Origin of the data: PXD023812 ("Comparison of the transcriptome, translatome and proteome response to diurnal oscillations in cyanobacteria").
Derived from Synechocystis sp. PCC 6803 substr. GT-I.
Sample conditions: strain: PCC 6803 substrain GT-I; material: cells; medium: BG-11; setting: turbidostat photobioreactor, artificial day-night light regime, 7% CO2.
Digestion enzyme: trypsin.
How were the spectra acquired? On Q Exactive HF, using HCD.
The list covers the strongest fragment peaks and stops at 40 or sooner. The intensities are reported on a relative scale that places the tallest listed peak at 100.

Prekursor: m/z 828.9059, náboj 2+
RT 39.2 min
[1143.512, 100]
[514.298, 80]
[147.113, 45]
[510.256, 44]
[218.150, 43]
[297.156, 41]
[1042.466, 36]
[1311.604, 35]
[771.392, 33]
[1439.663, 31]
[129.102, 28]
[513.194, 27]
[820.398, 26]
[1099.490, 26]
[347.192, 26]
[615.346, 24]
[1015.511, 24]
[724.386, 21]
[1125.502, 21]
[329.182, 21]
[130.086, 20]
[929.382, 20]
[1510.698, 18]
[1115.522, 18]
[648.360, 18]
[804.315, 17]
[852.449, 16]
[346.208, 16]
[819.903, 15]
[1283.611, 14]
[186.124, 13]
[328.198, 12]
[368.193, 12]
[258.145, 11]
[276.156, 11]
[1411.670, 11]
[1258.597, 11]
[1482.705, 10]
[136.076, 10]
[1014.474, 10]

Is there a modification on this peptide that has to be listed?
No, there is none to report.

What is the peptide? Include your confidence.
DMDRTFYLTPAQAK
Certainty: almost certain
Next best: none in contention

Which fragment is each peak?
147.113 = y1+, 218.150 = y2+, 346.208 = y3+, 514.298 = y5+, 615.346 = y6+, 648.360 = y11++, 771.392 = y13++, 929.382 = b7+, 1042.466 = b8+, 1143.512 = b9+, 1311.604 = b11+, 1439.663 = b12+, 1510.698 = b13+, 129.102 = y1-H2O+, 130.086 = y1-NH3+, 328.198 = y3-H2O+, 329.182 = y3-NH3+, 1125.502 = b9-H2O+, 1014.474 = a8+, 1115.522 = a9+, 1283.611 = a11+, 1411.670 = a12+, 1482.705 = a13+, 819.903 = parent-H2O++, 820.398 = parent-NH3++, 297.156 = int(PAQ), 368.193 = int(PAQA), 136.076 = imm(Y)